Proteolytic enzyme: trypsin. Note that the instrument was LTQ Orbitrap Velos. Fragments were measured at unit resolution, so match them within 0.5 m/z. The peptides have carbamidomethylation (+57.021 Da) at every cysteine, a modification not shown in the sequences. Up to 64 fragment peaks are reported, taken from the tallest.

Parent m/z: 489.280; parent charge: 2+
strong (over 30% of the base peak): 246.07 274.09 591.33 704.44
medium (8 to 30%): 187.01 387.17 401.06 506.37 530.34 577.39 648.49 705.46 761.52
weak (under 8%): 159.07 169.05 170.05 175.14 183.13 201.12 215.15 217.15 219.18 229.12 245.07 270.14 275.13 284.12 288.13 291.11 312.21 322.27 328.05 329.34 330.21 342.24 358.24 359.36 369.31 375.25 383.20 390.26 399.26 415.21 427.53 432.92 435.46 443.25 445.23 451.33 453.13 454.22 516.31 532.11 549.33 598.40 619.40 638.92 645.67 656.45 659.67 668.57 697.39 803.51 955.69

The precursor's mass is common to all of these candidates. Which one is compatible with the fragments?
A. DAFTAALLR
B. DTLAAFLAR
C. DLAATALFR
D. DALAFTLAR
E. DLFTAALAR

Answer: B (DTLAAFLAR).

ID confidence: confident
Matched peaks: {"175.14": "y1", "246.07": "y2", "359.36": "y3", "506.37": "y4", "577.39": "y5", "648.49": "y6", "761.52": "y7", "217.15": "b2", "330.21": "b3", "401.06": "b4", "619.40": "b6", "803.51": "b8", "229.12": "y2-NH3", "342.24": "y3-NH3", "312.21": "b3-H2O", "383.20": "b4-H2O", "454.22": "b5-H2O", "591.33": "a6", "704.44": "a7"}